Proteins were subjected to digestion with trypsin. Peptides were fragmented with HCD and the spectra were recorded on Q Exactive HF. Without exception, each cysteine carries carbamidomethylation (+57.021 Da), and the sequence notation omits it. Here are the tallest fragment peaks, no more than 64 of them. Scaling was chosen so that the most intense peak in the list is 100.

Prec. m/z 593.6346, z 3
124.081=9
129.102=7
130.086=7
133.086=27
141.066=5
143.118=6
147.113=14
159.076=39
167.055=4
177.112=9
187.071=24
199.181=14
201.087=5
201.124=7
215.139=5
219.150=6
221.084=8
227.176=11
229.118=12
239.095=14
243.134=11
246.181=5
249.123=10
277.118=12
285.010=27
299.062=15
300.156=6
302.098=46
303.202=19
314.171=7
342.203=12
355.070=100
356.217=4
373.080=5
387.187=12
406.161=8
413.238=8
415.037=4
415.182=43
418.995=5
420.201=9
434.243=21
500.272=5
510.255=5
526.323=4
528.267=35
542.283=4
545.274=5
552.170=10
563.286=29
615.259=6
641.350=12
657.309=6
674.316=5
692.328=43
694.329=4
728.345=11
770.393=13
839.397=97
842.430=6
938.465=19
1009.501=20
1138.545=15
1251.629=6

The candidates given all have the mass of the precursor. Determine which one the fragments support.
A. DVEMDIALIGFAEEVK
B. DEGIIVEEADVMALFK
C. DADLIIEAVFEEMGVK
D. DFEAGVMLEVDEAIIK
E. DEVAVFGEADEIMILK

C.

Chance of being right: 0.99
Fragment assignments: y1-H2O at 129.102, y1-NH3 at 130.086, y1 at 147.113, a2 at 159.076, b2 at 187.071, internal-LI-CO at 199.181, internal-EA at 201.087, internal-DL-CO at 201.124, internal-IE-CO at 215.139, internal-LI at 227.176, internal-DL at 229.118, internal-IE at 243.134, y2 at 246.181, internal-FE-CO at 249.123, internal-FE at 277.118, internal-ADL at 300.156, b3 at 302.098, y3 at 303.202, internal-IEA at 314.171, internal-DLI at 342.203, internal-IIE at 356.217, a4 at 387.187, internal-FEE at 406.161, internal-ADLI at 413.238, b4 at 415.182, y7 2+ at 420.201, y4 at 434.243, a5 at 500.272, b5-H2O at 510.255, b5 at 528.267, y5-H2O at 545.274, y5 at 563.286, b6 at 641.350, y6-H2O at 674.316, y6 at 692.328, b7 at 770.393, y7 at 839.397, y8 at 938.465, y9 at 1009.501, y10 at 1138.545, y11 at 1251.629